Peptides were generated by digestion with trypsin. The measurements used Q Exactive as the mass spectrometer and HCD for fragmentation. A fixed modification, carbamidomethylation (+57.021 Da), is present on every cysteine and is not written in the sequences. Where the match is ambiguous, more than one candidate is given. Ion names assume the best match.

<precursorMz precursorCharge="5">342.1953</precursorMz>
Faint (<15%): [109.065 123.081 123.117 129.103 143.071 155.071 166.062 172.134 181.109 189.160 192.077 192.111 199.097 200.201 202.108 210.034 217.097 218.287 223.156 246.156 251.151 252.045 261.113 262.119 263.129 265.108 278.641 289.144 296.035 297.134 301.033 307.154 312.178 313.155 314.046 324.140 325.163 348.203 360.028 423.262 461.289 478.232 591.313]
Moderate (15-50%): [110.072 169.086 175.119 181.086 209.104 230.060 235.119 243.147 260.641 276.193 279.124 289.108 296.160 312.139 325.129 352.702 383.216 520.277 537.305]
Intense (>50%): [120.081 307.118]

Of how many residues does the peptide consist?
Residue count: 16.

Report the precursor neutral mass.
Computed: 1705.940 Da. Method: (m/z − 1.00728) × 5.

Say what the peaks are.
383.216	y3+
296.160	y5++
110.072	imm(H)
260.641	y4++
352.702	y6++
520.277	y4+
175.119	y1+
348.203	b3+
591.313	y5+
246.156	y2+
461.289	b4+
192.111	y3++

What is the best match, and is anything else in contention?
LPHIIGGSDLIAHHAR, probability 99%